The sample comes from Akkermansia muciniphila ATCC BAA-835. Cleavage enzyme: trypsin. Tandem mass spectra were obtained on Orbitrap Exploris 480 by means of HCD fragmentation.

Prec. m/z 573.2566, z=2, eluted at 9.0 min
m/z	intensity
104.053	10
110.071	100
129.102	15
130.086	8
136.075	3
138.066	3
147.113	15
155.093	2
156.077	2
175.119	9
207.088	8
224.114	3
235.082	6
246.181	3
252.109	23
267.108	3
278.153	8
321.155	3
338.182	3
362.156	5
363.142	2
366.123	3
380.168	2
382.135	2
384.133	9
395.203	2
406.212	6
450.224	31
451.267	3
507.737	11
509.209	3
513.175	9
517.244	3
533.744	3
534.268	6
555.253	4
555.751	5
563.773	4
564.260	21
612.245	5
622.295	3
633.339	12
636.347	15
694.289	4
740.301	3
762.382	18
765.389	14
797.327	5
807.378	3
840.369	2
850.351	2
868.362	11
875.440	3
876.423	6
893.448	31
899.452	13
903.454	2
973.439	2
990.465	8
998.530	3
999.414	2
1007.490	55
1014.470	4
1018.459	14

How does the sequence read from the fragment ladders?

Neutral precursor mass: 1144.499 Da, from m/z 573.2566 at charge 2+.

y ions read from the C-terminal end; the starting point is water plus a proton (19.018):
y1 147.113: +128.095 = K
y2 278.153: +131.040 = M
y 406.212: +128.059 = tentatively Q, or A + G, order unknown
y 534.268: +128.056 = Q
y 633.339: +99.071 = V
y 762.382: +129.043 = E
y 1014.470: +252.088 = tentatively D + H, order unknown
What remains between the final y ion and the whole peptide (MH+)? 131.04 = M

In the b series, reading runs from the N-terminus and begins at a proton (1.007):
b 384.133: +383.126 = an open gap
b 513.175: +129.042 = E
b 612.245: +99.070 = V
b 740.301: +128.056 = Q
b 797.327: +57.026 = G
b 868.362: +71.035 = A
(MH+ - H2O) less the final b ion: 259.13 = tentatively K + M, order unknown

These steps get as far as M[252.088]EVQGAMK, leaving the gaps open.

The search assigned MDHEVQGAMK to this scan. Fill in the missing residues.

- DH: calculated 252.086, observed 252.088
The peptide's calculated mass is 1144.501 Da.

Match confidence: very high, 99%
Explained peaks:
104.053 → M immonium
110.071 → H immonium
129.102 → y1-18
130.086 → y1-17
147.113 → y1
267.108 → int HE
278.153 → y2
366.123 → b3-18
382.135 → int DHE
384.133 → b3
406.212 → y4
450.224 → y8^2+
507.737 → y9^2+
513.175 → b4
517.244 → y5-17
534.268 → y5
612.245 → b5
633.339 → y6
740.301 → b6
762.382 → y7
797.327 → b7
840.369 → a8
850.351 → b8-18
868.362 → b8
1014.470 → y9
Likely co-fragmented peptide: HNQEGQLYR, 2+, precursor 572.78. Ions: y1 175.119, b2 252.109, y2 338.182, b3 380.168, y3 451.267, b4 509.209, y5 636.347, b6 694.289, y6 765.389, b7 807.378, y7 893.448, y8 1007.490